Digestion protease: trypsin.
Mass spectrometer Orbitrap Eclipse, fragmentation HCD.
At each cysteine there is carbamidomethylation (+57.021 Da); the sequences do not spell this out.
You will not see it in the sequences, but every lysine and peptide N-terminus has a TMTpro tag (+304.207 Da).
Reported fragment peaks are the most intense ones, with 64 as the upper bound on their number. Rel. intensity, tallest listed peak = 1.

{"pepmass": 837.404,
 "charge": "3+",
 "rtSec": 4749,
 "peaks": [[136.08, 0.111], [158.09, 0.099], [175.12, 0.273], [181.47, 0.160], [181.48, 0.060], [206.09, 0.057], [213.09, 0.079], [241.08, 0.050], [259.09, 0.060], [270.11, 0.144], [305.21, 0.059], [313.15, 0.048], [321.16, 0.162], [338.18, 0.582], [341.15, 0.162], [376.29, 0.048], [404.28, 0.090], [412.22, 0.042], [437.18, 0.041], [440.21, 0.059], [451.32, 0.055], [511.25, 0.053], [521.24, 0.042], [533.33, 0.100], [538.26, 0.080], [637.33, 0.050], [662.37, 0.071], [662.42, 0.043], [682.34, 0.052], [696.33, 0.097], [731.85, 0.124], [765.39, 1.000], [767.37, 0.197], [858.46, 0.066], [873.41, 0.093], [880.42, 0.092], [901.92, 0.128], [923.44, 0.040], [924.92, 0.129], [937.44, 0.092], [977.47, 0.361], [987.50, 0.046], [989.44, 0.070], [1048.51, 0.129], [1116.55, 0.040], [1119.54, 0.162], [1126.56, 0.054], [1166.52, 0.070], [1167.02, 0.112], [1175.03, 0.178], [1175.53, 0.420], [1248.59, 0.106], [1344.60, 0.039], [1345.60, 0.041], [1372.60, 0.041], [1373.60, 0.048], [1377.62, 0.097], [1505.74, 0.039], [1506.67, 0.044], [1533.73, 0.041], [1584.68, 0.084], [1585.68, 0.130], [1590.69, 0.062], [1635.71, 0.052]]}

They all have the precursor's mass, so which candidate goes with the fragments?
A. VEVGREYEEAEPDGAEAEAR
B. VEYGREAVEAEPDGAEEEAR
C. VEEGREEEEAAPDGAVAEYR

Best fit: C

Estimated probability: 99%
Peak labels:
* 175.12 = y1 +R
* 338.18 = y2 +Y
* 538.26 = y4 +AE
* 637.33 = y5 +V
* 765.39 = y7 +GA
* 880.42 = y8 +D
* 977.47 = y9 +P
* 1048.51 = y10 +A
* 1119.54 = y11 +A
* 1248.59 = y12 +E
* 1377.62 = y13 +E
* 1506.67 = y14 +E
* 1635.71 = y15 +E
* 924.92 = y17++ +GR
* 989.44 = y18++ +E
* 404.28 = b1 +V
* 533.33 = b2 +E
* 662.37 = b3 +E
* 696.33 = b9++
* 731.85 = b10++ +A
* 1533.73 = b11 +A
* 767.37 = b11++
* 873.41 = b13++ +PD
* 901.92 = b14++ +G
* 937.44 = b15++ +A
* 158.09 = y1-NH3
* 321.16 = y2-NH3
* 521.24 = y4-NH3
* 858.46 = b5-NH3
* 987.50 = b6-NH3
* 1116.55 = b7-NH3
* 376.29 = a1
* 1505.74 = a11
* 213.09 = PD internal
* 241.08 = EE-H2O internal
* 259.09 = EE internal
* 270.11 = PDG internal
* 341.15 = APDG internal
* 440.21 = PDGAV internal
* 511.25 = PDGAVA internal
* 136.08 = immonium Y
* 305.21 = whole tag